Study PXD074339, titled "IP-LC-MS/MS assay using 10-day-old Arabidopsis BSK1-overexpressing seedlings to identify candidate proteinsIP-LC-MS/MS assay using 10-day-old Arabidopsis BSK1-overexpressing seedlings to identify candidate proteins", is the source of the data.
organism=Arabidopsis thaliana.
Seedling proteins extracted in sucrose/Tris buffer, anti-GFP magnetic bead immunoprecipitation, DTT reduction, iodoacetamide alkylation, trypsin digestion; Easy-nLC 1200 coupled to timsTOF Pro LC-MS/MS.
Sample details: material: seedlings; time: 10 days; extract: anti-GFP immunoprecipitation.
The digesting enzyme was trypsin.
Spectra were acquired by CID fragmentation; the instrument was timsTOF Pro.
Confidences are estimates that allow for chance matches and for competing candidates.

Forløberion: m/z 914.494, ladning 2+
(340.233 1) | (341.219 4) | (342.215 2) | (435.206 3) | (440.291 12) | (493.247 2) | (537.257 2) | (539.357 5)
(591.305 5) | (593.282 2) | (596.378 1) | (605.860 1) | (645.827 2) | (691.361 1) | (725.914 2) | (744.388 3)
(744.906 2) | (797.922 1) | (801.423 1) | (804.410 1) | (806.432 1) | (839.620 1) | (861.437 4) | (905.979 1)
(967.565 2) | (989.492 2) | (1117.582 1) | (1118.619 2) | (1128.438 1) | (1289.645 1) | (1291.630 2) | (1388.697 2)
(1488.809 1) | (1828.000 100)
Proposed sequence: (+57.02)-AIVVVGDKQGNVGVGC(+57.02)AK
Probability: 0.70
Assignments:
(340.233 1) unknown | (341.219 4) b3 | (342.215 2) unknown | (435.206 3) y4 | (440.291 12) b4 | (493.247 2) unknown | (537.257 2) unknown | (539.357 5) b5
(591.305 5) y6 | (593.282 2) unknown | (596.378 1) b6 | (605.860 1) unknown | (645.827 2) unknown | (691.361 1) unknown | (725.914 2) b15 2+ | (744.388 3) y15 2+
(744.906 2) unknown | (797.922 1) unknown | (801.423 1) unknown | (804.410 1) y8 | (806.432 1) unknown | (839.620 1) unknown | (861.437 4) y9 | (905.979 1) precursor-NH3 2+
(967.565 2) b9 | (989.492 2) y10 | (1117.582 1) y11 | (1118.619 2) unknown | (1128.438 1) unknown | (1289.645 1) y13 | (1291.630 2) unknown | (1388.697 2) y14
(1488.809 1) unknown | (1828.000 100) precursor